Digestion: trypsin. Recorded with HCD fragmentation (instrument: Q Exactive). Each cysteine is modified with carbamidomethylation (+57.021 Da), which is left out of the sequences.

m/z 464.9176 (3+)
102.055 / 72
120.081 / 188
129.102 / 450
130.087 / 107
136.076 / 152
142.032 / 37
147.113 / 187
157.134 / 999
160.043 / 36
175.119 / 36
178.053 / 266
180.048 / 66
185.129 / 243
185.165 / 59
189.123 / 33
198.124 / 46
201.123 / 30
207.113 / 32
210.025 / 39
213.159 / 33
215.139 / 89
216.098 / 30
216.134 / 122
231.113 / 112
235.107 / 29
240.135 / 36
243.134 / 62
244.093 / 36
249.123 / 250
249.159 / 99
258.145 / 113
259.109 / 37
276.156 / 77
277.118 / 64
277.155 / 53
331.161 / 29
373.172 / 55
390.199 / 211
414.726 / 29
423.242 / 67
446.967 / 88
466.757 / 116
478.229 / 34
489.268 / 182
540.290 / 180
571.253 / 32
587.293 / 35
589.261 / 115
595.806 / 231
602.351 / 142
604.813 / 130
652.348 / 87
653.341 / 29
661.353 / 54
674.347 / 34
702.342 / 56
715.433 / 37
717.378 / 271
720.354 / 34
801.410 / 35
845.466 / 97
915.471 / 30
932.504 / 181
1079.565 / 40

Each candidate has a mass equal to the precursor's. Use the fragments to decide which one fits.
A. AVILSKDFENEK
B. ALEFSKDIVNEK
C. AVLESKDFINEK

Best fit: B
Matched b and y ions stand at 4 for A, 15 for B and 4 for C.

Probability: 99%
Fragment ions:
mz,ion
102.055,imm. E
120.081,imm. F
129.102,y1-H2O+
130.087,y1-NH3+
147.113,y1+
157.134,a2+
185.129,b2+
185.165,internal IV-CO
198.124,internal SK-H2O
207.113,internal FS-CO
213.159,internal IV
215.139,internal LE-CO
216.098,internal NE-CO
216.134,internal SK
235.107,internal FS
243.134,internal LE
244.093,internal NE
249.123,internal EF-CO
258.145,y2-H2O+
259.109,internal EF-H2O
276.156,y2+
277.118,internal EF
331.161,internal SKD
373.172,y3-NH3+
390.199,y3+
414.726,y7-NH3++
423.242,y7++
466.757,y8++
478.229,internal FSKD
489.268,y4+
540.290,y9++
595.806,y10-H2O++
602.351,y5+
604.813,y10++
652.348,y11-H2O++
661.353,y11++
717.378,y6+
845.466,y7+
915.471,y8-NH3+
932.504,y8+
1079.565,y9+